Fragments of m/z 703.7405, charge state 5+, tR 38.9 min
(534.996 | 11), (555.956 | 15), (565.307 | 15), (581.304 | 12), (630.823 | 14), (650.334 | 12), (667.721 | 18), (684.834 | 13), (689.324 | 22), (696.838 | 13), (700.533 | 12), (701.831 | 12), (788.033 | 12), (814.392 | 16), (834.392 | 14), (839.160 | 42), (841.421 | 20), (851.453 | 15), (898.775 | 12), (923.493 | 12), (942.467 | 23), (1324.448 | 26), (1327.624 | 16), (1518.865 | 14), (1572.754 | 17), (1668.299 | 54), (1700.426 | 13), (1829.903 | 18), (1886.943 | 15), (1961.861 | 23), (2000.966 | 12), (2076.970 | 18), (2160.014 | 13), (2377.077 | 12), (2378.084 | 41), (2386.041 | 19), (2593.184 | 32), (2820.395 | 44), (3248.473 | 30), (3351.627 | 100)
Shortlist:
1) YPIEHGIITNWDDMEK[Carbamidomethyl]IWHHTFYNELR, very low
2) YPIEHGIITNWDDMEKIWH[Carbamidomethyl]HTFYNELR, very low
3) YPIEHGIITNWDDMEKIWHH[Carbamidomethyl]TFYNELR, very low
4) YPIEHGIITNWDDME[Carbamidomethyl]KIWHHTFYNELR, very low
Precursor neutral mass: 3513.666 Da
Ions assigned (top candidate): 3351.63 y26, 942.47 y7, 841.42 y6, 1829.90 y13, 834.39 b14-H2O^2, 701.83 y10^2, 923.49 b8, 2377.08 y17

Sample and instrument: Organism(s): Homo sapiens. Proteins were subjected to digestion with trypsin. Instrument used: maXis.